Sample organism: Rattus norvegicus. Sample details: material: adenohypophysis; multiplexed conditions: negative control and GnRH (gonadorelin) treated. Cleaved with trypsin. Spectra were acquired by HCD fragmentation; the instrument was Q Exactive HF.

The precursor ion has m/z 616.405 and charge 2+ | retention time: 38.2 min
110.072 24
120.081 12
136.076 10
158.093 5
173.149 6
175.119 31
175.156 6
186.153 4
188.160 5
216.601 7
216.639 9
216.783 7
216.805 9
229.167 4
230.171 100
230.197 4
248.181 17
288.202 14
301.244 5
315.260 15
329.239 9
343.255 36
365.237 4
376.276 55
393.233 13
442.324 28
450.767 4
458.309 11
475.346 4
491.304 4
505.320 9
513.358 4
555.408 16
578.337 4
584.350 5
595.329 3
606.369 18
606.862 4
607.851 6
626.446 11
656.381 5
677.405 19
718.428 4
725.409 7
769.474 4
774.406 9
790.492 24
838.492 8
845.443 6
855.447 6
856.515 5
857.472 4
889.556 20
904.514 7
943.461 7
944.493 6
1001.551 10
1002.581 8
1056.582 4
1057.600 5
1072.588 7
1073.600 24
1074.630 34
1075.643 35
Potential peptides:
1. [+229.1629]-LVLATEK[+229.1629] (0.99)
PTMs: a TMT 6/10/11-plex tag on the N-terminus and a TMT 6/10/11-plex tag on K7
Monoisotopic mass: 1230.7953 Da
Explained intensity: 43%
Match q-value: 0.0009
From protein: Angiotensinogen (Agt, P01015)
Location: 79-85
Precursor neutral mass: 1230.795 Da
What each peak is: 230.171 (whole tag), 315.260 (a1), 343.255 (b1), 376.276 (y1), 442.324 (b2), 505.320 (y2), 555.408 (b3), 606.369 (y3), 626.446 (b4), 677.405 (y4), 790.492 (y5), 889.556 (y6)